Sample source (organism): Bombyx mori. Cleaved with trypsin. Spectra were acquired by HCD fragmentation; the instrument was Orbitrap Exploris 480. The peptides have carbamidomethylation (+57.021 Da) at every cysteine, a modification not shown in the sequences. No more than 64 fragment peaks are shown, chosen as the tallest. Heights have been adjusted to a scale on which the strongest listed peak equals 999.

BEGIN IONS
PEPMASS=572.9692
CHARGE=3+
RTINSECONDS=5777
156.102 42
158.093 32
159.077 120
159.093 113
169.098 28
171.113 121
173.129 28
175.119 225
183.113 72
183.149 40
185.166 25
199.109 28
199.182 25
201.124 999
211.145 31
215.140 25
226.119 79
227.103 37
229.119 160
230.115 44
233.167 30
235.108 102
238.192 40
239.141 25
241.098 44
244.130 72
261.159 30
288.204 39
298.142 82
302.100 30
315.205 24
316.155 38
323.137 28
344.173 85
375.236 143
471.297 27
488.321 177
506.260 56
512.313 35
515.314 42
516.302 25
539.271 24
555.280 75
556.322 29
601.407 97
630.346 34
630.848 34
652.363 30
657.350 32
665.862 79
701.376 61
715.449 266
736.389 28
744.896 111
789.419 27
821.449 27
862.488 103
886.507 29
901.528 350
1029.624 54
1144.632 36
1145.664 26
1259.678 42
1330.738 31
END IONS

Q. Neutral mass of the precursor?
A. Mass (neutral) 1715.886 Da, computed as (m/z − 1.00728) × 3.

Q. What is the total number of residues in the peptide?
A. A total of 15 residues.

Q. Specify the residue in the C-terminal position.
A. Arginine, R.

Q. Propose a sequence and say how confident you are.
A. DLSAADDKWNIISLR
Match confidence: 99%

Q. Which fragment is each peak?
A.
175.12 → y_1
288.20 → y_2
375.24 → y_3
488.32 → y_4
601.41 → y_5
715.45 → y_6
901.53 → y_7
1029.62 → y_8
515.31 → y_8 2+
1259.68 → y_10
630.35 → y_10 2+
665.86 → y_11 2+
701.38 → y_12 2+
744.90 → y_13 2+
229.12 → b_2
316.16 → b_3
158.09 → y_1-NH3
471.30 → y_4-NH3
657.35 → y_11-NH3 2+
736.39 → y_13-NH3 2+
298.14 → b_3-H2O
201.12 → a_2
159.08 → SA internal
230.12 → SAA internal
244.13 → DK internal
302.10 → ADD internal
159.09 → immonium W
630.85 → y_10 2+ M+1

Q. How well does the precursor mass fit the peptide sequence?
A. We calculate m/z 572.9687, so the error is +0.9 ppm.

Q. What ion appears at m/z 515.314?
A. m/z 515.314: y_8 2+, the last 8 residues (KWNIISLR), charge 2+.

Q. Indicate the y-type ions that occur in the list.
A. y1, y2, y3, y4, y5, y6, y7, y8, y10, y11, y12 and y13.

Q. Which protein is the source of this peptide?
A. UDP-glucose 4-epimerase (A0A8R2M494), residues 171 to 185.